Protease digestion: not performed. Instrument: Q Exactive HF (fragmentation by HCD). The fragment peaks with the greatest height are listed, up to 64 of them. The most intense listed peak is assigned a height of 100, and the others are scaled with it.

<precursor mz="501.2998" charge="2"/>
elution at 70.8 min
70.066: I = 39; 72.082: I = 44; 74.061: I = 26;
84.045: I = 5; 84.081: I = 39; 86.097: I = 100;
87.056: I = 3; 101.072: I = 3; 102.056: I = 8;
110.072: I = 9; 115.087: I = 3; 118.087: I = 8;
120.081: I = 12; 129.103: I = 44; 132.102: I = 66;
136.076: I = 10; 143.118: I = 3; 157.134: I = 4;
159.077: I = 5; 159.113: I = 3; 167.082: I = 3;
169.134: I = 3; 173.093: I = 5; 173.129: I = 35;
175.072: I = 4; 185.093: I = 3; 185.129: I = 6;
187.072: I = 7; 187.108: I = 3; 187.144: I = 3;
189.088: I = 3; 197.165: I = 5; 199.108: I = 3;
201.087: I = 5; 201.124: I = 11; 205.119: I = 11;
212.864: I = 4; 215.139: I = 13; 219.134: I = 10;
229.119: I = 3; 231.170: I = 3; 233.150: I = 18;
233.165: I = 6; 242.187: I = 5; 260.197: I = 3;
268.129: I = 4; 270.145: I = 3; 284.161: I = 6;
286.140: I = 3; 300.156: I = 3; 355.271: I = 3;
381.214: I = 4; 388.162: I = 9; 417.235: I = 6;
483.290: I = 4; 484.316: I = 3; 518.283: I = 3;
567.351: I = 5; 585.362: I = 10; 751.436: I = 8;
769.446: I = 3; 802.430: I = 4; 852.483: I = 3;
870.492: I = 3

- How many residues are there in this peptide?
  9 residues long.

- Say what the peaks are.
  y1 +L 132.102, y2 +T 233.150, y4 +PS 417.235, y5 +T 518.283, b2 +KL 242.187, b3 +L 355.271, b4 +E 484.316, b5 +T 585.362, b7 +PS 769.446, b8 +T 870.492, y2-H2O 215.139, b5-H2O 567.351, b7-H2O 751.436, b8-H2O 852.483, int PS-H2O 167.082, int PS 185.093, int ST 189.088, int TP 199.108, int TPS-H2O 268.129, int TPS 286.140, immonium P 70.066, immonium T 74.061, immonium E-H2O 84.045, immonium K-NH3 84.081, immonium L/I 86.097, immonium E 102.056

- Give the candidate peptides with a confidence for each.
  KLLETPSTL
Confidence: confident, 99%

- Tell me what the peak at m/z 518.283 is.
  At m/z 518.283 the ion is y5, which denotes the last 5 residues (TPSTL), charge 1+.